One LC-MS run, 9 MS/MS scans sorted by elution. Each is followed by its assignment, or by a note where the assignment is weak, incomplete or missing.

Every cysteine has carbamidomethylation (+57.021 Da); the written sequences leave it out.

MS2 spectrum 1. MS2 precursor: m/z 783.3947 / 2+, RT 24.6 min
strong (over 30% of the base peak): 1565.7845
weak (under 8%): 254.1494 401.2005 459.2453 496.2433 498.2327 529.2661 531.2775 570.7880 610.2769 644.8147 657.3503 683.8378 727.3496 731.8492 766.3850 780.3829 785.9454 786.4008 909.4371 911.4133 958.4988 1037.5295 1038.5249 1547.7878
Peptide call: LSAEQKEAVNSFDK (good)
Modifications: none
Identified fragments:
ion	m/z
precursor+	1565.7845
y8+	909.4371
y7+	780.3829
b6+	657.3503
y5+	610.2769
y4+	496.2433
b7+	786.4008
y9+	1037.5295
b11-NH3++	570.7880
b4+	401.2005
b5+	529.2661
b3-H2O+	254.1494

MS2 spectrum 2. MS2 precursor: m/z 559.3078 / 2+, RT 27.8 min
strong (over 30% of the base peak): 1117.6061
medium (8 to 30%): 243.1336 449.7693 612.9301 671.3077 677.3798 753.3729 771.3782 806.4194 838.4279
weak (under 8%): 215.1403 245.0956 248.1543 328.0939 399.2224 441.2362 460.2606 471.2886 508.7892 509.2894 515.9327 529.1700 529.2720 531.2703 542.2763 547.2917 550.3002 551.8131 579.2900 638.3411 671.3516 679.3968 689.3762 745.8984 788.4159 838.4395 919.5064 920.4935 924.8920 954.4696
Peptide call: TPIETSAAISK (tentative); TPLETSAAISK (tentative)
Identified fragments (first sequence):
ion	m/z
precursor+	1117.6061
y7+	677.3798
y8+	806.4194
b8+	771.3782
b8-H2O+	753.3729
y9+	919.5064
y9++	460.2606
y5-H2O+	471.2886
y10++ M+1	509.2894
b5+	542.2763
y8-H2O+	788.4159
y10++	508.7892
b4+	441.2362
precursor-H2O++	550.3002

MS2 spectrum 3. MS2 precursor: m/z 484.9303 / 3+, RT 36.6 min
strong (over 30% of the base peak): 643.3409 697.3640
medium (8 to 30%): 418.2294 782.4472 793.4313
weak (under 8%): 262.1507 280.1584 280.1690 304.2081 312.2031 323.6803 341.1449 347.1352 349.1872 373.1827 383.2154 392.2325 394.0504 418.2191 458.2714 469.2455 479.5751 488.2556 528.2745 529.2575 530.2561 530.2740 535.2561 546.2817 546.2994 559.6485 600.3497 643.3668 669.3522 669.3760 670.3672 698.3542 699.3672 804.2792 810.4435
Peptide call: SRELPNLPQDGVK (good)
Modifications: none
Identified fragments:
ion	m/z
y6+	643.3409
b6+	697.3640
a7+	782.4472
y4+	418.2294
b7-NH3+	793.4313
int(PQD)	341.1449
b4-NH3+	469.2455
b7+	810.4435
y5-H2O+	528.2745
y5+	546.2817
b6++	349.1872
b3+	373.1827
y5-NH3+	529.2575

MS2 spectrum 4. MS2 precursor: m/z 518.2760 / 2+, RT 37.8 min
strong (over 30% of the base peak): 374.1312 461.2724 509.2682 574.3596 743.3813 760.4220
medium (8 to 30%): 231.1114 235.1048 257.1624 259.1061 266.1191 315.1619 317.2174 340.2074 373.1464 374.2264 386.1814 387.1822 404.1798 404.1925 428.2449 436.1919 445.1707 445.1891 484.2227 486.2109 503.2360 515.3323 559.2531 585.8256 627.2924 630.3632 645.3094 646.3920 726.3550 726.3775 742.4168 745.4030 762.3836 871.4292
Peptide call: QFDALSVQK (good)
Modifications: none
Identified fragments:
ion	m/z
y4+	461.2724
y7+	760.4220
precursor-H2O++	509.2682
y5+	574.3596
b3-NH3+	374.1312
b7-H2O+	743.3813
b4-NH3+	445.1707
b8-H2O+	871.4292
b2-NH3+	259.1061
b3-H2O+	373.1464
y2-H2O+	257.1624
y7-H2O+	742.4168

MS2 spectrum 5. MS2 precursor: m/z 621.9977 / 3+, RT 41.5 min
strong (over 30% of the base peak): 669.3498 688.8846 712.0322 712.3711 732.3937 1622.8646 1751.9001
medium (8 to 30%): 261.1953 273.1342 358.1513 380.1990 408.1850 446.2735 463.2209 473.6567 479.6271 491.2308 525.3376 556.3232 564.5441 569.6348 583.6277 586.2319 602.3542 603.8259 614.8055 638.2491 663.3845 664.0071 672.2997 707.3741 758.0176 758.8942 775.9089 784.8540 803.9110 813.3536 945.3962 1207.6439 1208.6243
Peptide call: IEASSGLTAEEIEKMKK (good)
Modifications: none
Identified fragments:
ion	m/z
y12++	688.8846
y13++	732.3937
y5+	663.3845
y14++	775.9089
y10++	603.8259

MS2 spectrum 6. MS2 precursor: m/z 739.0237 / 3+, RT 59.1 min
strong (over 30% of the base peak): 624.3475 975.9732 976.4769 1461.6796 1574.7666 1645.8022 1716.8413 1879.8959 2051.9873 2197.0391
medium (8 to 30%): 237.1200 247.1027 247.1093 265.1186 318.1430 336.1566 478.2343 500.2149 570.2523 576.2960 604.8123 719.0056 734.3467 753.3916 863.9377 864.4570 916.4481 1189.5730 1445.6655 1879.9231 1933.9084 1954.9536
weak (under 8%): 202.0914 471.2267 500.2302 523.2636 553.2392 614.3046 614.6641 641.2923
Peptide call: YTAYAALSNACLYEGTYRK (firm)
Modifications: only the fixed ones
Identified fragments:
ion	m/z
y15+	1716.8413
y14+	1645.8022
y16+	1879.8959
y17++ M+1	976.4769
y18+	2051.9873
y17++	975.9732
y13+	1574.7666
y12+	1461.6796
y5+	624.3475
b3-H2O+	318.1430
y7+	916.4481
b3+	336.1566
b2+	265.1186
y17-NH3+	1933.9084
b2-H2O+	247.1093
y9+	1189.5730
b5+	570.2523
y6+	753.3916
b6+	641.2923

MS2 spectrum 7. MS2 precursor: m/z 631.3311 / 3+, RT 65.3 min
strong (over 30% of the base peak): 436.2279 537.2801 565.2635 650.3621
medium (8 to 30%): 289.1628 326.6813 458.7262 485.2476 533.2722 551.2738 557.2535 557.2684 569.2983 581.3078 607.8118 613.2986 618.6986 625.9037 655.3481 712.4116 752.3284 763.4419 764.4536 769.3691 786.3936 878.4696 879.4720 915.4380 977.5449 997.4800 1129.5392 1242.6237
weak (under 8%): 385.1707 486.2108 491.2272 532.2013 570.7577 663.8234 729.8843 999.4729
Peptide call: LKNQNGMEVDIITFGGR (firm)
Modifications: none
Identified fragments:
ion	m/z
y5+	537.2801
y6+	650.3621
b10++	565.2635
y4+	436.2279
b7+	786.3936
y3+	289.1628
y8+	878.4696
b11+	1242.6237
y7+	763.4419
b10+	1129.5392
b8+	915.4380
b6+	655.3481
y9+	977.5449
b5-NH3+	581.3078
int(KNQN)	485.2476
b7-NH3+	769.3691
b11-NH3++	613.2986
b9-NH3+	997.4800

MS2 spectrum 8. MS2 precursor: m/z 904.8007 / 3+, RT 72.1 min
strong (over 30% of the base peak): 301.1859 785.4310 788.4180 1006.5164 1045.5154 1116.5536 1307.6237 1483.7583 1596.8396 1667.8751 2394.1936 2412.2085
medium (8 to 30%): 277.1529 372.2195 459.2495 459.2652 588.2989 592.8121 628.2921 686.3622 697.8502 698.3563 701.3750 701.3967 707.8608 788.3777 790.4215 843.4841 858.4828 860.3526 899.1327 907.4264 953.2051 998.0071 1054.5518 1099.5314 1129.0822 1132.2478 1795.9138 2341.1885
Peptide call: KMANAGLVPSDVTQAIAEQSLESAPGK (good)
Modifications: none
Identified fragments:
ion	m/z
b24+	2412.2085
b24-H2O+	2394.1936
y3+	301.1859
b15+	1483.7583
b8+	785.4310
b17+	1667.8751
y10+	1045.5154
y11+	1116.5536
y8+	788.4180
b16+	1596.8396
b20++	1006.5164
b7+	686.3622
y7+	701.3750
b23+	2341.1885
b14-NH3++	698.3563
y6+	588.2989
b20-NH3++	998.0071
b16-NH3++	790.4215
precursor-NH3+++	899.1327
y11-NH3+	1099.5314
b21-NH3++	1054.5518
y5+	459.2495
int(PSDVTQ)	628.2921
b14-H2O++	697.8502
y4+	372.2195

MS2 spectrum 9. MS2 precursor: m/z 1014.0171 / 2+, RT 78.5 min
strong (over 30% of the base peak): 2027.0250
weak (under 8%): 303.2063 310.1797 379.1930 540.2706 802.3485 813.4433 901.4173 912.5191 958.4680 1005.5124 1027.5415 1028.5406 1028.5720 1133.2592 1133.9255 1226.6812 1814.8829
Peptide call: IVDTEDEVVDVLDKFYK (good)
Modifications: none
Identified fragments:
ion	m/z
precursor+	2027.0250
y15+	1814.8829
b5-H2O+	540.2706
y6+	813.4433
b7+	802.3485
y2+	310.1797
y7+	912.5191
y8+ M+1	1028.5406
y8+	1027.5415
precursor-NH3++	1005.5124
b8+	901.4173

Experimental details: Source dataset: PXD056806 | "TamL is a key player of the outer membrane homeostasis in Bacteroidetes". The material is from Flavobacterium johnsoniae. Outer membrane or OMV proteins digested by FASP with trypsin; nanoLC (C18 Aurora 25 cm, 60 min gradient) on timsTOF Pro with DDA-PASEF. Conditions of this sample: medium: CYE medium. The protease here was trypsin. The measurements were made on timsTOF Pro.